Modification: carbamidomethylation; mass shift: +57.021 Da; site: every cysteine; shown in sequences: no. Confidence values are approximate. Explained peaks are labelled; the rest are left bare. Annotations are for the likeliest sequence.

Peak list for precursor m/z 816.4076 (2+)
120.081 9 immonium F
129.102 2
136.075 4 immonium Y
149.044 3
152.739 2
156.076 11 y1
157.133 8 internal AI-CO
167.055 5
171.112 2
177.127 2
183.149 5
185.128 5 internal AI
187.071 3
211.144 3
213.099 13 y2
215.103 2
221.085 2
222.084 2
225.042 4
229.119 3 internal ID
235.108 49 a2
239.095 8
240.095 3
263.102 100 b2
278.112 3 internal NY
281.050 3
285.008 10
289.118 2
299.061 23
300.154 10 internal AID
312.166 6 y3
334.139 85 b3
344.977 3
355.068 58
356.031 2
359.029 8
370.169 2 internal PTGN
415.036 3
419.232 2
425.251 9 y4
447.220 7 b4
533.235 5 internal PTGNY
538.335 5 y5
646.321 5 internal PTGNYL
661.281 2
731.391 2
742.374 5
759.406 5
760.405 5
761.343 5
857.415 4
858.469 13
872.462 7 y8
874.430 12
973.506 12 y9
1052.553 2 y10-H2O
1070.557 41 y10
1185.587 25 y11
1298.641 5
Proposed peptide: DFAIDPTGNYLLVGH
Posterior probability: 99%
Error: +0.9 ppm
Explained intensity: 66%
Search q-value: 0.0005
Neutral mass: 1630.801 Da
Residues the ladder does not order: D1-F2, G8-Y10

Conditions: Sample from Flavobacterium johnsoniae. The sample: strain: CJ1827 (streptomycin-resistant derivative of ATCC 17061); material: cell lysate; medium: Casitone Yeast Extract (CYE); extract: anti-GFP co-immunoprecipitation after DSSO cross-linking. Proteolytic enzyme: trypsin. Instrument = Q Exactive Plus. The peak lists were processed by MaxQuant, which moves fragments of known charge to their 1+ m/z.